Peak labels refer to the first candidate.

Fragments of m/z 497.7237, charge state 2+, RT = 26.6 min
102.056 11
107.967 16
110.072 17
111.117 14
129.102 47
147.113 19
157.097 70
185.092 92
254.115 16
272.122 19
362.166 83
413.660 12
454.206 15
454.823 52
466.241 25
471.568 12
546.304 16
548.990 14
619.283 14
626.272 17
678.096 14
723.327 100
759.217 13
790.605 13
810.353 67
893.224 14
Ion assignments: 466.24 -> y4, 626.27 -> y5, 723.33 -> y6, 362.17 -> y6^2, 810.35 -> y7, 454.21 -> y8^2, 185.09 -> b2, 272.12 -> b3, 254.12 -> b3-H2O, 157.10 -> a2
Top candidate: SPSPC(cam)AYGR (0.99)
Precursor mass error: -1.0 ppm | Intensity explained: 63% | Protein match: Latent-transforming growth factor beta-binding protein 4 (Ltbp4, Q8K4G1) | Organism: Mus musculus | Observed mass: 993.433 Da | Order taken from the database: A6-R9

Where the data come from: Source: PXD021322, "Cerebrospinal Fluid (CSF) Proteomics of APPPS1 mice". Species sampled: Mus musculus. Experimental condition: material: cerebrospinal fluid; time: adult. Digestion of the proteins employed trypsin. Run on Q Exactive, fragmented with HCD.